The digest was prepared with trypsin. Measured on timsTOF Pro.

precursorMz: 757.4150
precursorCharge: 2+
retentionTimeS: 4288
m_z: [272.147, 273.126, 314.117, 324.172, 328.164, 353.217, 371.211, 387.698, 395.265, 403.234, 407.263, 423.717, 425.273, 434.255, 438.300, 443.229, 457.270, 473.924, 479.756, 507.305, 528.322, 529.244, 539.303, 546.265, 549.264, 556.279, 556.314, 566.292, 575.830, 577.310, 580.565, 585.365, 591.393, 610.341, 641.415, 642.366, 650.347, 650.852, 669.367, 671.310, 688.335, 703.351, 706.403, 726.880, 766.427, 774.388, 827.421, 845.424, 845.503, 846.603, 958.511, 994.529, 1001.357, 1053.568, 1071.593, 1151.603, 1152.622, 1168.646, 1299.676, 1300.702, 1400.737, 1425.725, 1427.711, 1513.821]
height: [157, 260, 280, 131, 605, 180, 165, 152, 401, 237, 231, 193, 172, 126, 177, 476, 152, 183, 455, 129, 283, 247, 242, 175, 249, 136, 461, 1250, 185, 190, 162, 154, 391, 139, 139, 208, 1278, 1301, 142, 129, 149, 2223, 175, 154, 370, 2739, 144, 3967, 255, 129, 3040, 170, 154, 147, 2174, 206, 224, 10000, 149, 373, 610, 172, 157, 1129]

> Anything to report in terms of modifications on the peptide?
Modifications to report: none.

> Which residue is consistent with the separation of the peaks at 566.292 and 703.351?
Delta = 137.059; match: histidine (H) (residue mass 137.059).

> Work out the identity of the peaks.
403.234 (y3 +LDR) | 566.292 (y4 +Y) | 703.351 (y5 +H) | 774.388 (y6 +A) | 387.698 (y6²⁺) | 845.424 (y7 +A) | 958.511 (y8 +I) | 479.756 (y8²⁺) | 1071.593 (y9 +L) | 1168.646 (y10 +P) | 1299.676 (y11 +M) | 650.347 (y11²⁺) | 1400.737 (y12 +T) | 443.229 (b4) | 556.314 (b5 +L) | 549.264 (y4-NH3) | 827.421 (y7-H2O) | 528.322 (a5) | 1513.821 (prec) | 395.265 (PLIA internal) | 529.244 (HYLD internal) | 650.852 (y11²⁺+i)

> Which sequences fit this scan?
ITMPLIAAHYLDR
Chance of being right: 0.99

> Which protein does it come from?
Complement component c3b, tandem duplicate 2 (LOC109047018, A0A8C2FSH7, Cyprinus carpio), residues 1081 to 1093.

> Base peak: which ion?
m/z 1168.646 is y10: the last 10 residues (PLIAAHYLDR), charge 1+.

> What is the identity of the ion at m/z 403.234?
m/z 403.234 is y3: the last 3 residues (LDR), charge 1+.